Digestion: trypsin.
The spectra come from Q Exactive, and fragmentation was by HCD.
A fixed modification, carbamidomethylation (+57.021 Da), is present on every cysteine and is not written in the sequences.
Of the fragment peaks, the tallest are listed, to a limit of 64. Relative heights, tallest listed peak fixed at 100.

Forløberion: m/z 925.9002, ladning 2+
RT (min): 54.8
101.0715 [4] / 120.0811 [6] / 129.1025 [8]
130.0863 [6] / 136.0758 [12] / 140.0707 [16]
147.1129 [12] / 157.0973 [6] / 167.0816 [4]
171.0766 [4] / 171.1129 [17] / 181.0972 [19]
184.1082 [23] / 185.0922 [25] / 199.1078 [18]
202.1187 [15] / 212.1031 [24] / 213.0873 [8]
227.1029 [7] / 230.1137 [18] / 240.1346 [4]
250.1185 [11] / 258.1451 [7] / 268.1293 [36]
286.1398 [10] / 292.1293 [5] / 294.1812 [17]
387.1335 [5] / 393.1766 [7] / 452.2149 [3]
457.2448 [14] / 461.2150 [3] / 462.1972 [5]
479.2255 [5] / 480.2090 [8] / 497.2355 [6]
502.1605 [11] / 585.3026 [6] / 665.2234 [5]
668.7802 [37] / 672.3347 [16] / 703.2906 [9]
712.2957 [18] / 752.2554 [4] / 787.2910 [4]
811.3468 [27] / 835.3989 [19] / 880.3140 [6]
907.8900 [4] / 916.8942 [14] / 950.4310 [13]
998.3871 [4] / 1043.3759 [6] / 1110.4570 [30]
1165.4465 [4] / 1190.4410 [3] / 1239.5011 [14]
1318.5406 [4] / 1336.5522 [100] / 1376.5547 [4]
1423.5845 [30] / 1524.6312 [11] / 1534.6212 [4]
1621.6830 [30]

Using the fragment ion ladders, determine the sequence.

Precursor record: m/z 925.9002 | charge 2+ | neutral mass 1849.786 Da.

y series, C-terminal residue first, counted from water plus a proton (19.018):
y1 147.1129: +128.0951 = K
y2 294.1812: +147.0683 = F
y3 457.2448: +163.0636 = Y
y4 585.3026: +128.0578 = Q
y5 672.3347: +87.0321 = S
y6 835.3989: +163.0642 = Y
y7 950.4310: +115.0321 = D
y8 1110.4570: +160.0260 = C(+57.02)
y9 1239.5011: +129.0441 = E
y10 1336.5522: +97.0511 = P
y11 1423.5845: +87.0323 = S
y12 1524.6312: +101.0467 = T
y13 1621.6830: +97.0518 = P
From the final y ion to the full peptide (MH+): 229.11 = a gap consistent with Q + T

What the steps support is {229.11}PTSPECDYSQYFK; they leave the rest open.

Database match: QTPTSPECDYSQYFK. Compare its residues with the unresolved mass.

QT weighs 229.106, for the gap of 229.11.
Calculated mass 1849.783 Da; observed 1849.786 Da.

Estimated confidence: 0.99
Marked peaks: 101.0715 a1 | 120.0811 imm(F) | 129.1025 y1-H2O | 130.0863 y1-NH3 | 136.0758 imm(Y) | 147.1129 y1 | 157.0973 internal SP-CO | 167.0816 internal SP-H2O | 171.1129 internal TP-CO | 181.0972 internal TP-H2O | 185.0922 internal SP | 199.1078 internal TP | 202.1187 a2 | 212.1031 b2-H2O | 213.0873 b2-NH3 | 227.1029 internal PE | 230.1137 b2 | 268.1293 internal PTS-H2O | 286.1398 internal PTS | 292.1293 internal QY | 294.1812 y2 | 387.1335 internal PEC | 457.2448 y3 | 497.2355 b5-H2O | 502.1605 internal PECD | 585.3026 y4 | 665.2234 internal PECDY | 668.7802 y10 2+ | 672.3347 y5 | 703.2906 y11-H2O 2+ | 712.2957 y11 2+ | 752.2554 internal PECDYS | 811.3468 y13 2+ | 835.3989 y6 | 916.8942 parent-H2O 2+ | 950.4310 y7 | 998.3871 b9-H2O | 1110.4570 y8 | 1239.5011 y9 | 1318.5406 y10-H2O | 1336.5522 y10 | 1376.5547 b12-H2O | 1423.5845 y11 | 1524.6312 y12 | 1621.6830 y13